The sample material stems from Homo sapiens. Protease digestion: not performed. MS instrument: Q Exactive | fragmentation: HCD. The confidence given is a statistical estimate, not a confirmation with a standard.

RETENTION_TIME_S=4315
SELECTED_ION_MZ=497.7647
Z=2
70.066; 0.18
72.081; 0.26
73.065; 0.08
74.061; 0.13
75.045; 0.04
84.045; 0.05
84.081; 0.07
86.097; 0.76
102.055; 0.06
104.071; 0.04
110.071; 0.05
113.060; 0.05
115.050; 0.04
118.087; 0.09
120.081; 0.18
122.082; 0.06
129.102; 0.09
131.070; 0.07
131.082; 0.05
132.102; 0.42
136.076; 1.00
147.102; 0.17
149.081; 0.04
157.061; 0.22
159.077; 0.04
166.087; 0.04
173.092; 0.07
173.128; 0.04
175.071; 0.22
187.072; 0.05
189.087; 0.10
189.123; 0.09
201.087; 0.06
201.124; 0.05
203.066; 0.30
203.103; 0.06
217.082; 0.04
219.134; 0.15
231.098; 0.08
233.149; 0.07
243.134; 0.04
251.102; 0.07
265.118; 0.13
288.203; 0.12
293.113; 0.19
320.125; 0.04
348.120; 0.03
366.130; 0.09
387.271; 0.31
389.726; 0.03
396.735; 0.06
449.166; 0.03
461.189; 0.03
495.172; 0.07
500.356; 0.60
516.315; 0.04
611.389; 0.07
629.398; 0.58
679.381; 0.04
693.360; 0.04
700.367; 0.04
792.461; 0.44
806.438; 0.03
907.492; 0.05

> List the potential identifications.
SDYEIVRL
Confidence: very high

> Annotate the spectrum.
132.102 = y1 +L | 288.203 = y2 +R | 387.271 = y3 +V | 500.356 = y4 +I | 629.398 = y5 +E | 792.461 = y6 +Y | 396.735 = y6++ | 907.492 = y7 +D | 203.066 = b2 +SD | 366.130 = b3 +Y | 495.172 = b4 +E | 611.389 = y5-H2O | 348.120 = b3-H2O | 175.071 = a2 | 243.134 = int(EI) | 265.118 = int(YE-CO) | 293.113 = int(YE) | 72.081 = imm(V) | 84.045 = imm(E-H2O) | 86.097 = imm(L/I) | 102.055 = imm(E) | 136.076 = imm(Y)

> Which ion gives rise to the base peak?
The peak at m/z 136.076 comes from imm(Y), that is, the immonium ion of tyrosine.